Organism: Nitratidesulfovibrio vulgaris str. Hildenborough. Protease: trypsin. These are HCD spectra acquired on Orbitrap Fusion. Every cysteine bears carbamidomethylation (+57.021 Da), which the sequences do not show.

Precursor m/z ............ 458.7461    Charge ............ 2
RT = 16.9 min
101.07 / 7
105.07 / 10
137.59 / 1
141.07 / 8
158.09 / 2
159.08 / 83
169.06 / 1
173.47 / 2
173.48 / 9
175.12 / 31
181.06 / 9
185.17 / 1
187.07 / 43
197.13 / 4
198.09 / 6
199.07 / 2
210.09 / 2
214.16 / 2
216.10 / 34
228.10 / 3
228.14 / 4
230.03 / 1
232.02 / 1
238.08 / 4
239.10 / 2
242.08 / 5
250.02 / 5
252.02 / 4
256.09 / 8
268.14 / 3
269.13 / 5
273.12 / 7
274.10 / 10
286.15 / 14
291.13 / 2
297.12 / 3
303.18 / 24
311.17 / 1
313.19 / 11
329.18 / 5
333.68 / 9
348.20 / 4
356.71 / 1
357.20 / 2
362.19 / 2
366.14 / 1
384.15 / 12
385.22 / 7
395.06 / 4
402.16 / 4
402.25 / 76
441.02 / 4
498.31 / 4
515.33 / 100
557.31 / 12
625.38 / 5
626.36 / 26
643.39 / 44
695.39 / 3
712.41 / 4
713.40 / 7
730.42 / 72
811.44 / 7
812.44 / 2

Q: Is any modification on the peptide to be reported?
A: None.

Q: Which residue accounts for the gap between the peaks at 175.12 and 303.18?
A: Delta = 128.06; match: glutamine (Q) (residue mass 128.06).

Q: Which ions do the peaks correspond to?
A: 515.33 [y4], 159.08 [a2], 402.25 [y3], 730.42 [y6], 643.39 [y5], 187.07 [b2], 216.10 [internal-SQ], 175.12 [y1], 626.36 [y5-NH3], 303.18 [y2], 286.15 [y2-NH3], 384.15 [b4-H2O], 274.10 [b3], 256.09 [b3-H2O], 713.40 [y6-NH3], 385.22 [y3-NH3], 101.07 [Imm-Q], 198.09 [internal-SQ-H2O], 329.18 [internal-SQI], 712.41 [y6-H2O], 498.31 [y4-NH3], 402.16 [b4], 228.14 [internal-VQ], 158.09 [y1-NH3], 357.20 [y6-NH3^2], 356.71 [y6-H2O^2], 169.06 [b2-H2O], 311.17 [internal-SQI-H2O]

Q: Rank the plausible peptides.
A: DASQIVQR
Confidence in the match: 99%
Not ruled out: -